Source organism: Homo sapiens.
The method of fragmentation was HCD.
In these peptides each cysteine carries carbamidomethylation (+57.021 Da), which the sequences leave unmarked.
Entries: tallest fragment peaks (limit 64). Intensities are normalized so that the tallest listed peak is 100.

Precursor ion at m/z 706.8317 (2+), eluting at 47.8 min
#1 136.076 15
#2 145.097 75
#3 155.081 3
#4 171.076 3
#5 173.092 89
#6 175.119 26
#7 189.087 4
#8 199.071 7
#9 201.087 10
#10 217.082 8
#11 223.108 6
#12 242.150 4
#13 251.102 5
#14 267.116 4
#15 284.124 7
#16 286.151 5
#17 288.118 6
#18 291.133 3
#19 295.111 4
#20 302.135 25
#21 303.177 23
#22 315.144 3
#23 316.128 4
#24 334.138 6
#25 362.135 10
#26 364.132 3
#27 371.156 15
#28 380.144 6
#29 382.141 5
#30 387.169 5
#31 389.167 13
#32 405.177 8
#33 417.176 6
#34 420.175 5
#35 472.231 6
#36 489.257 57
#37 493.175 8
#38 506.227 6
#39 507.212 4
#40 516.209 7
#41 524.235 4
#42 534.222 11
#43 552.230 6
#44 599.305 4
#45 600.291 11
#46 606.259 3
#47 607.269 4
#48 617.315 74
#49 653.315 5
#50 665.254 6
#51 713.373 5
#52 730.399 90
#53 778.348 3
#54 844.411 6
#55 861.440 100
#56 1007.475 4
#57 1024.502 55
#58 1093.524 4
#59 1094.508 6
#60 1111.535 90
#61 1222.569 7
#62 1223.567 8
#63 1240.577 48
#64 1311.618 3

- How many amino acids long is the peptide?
  Residues: 11.

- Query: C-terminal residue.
  Arginine, written R.

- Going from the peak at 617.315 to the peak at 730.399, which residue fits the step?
  Gap: 113.084 | Match: leucine or isoleucine (L/I) | Residue mass: 113.084

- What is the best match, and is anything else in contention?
  TAESYMLQWQR (confident, 99%)

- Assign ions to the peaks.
  - imm Y, 136.076
- a2, 145.097
- b2-H2O, 155.081
- b2, 173.092
- y1, 175.119
- internal ES-CO, 189.087
- internal ES-H2O, 199.071
- internal AE, 201.087
- internal ES, 217.082
- internal SY-CO, 223.108
- internal LQ, 242.150
- internal SY, 251.102
- internal YM-CO, 267.116
- b3-H2O, 284.124
- y2-NH3, 286.151
- internal AES, 288.118
- internal YM, 295.111
- b3, 302.135
- y2, 303.177
- internal QW, 315.144
- internal ESY-H2O, 362.135
- internal SYM-H2O, 364.132
- b4-H2O, 371.156
- internal ESY, 380.144
- internal SYM, 382.141
- b4, 389.167
- y3-NH3, 472.231
- y3, 489.257
- a5, 524.235
- b5-H2O, 534.222
- b5, 552.230
- y4-H2O, 599.305
- y4-NH3, 600.291
- y4, 617.315
- b6-H2O, 665.254
- y5-NH3, 713.373
- y5, 730.399
- b7-H2O, 778.348
- y6-NH3, 844.411
- y6, 861.440
- y7-NH3, 1007.475
- y7, 1024.502
- y8-H2O, 1093.524
- y8-NH3, 1094.508
- y8, 1111.535
- y9-H2O, 1222.569
- y9-H2O isotope, 1223.567
- y9, 1240.577
- y10, 1311.618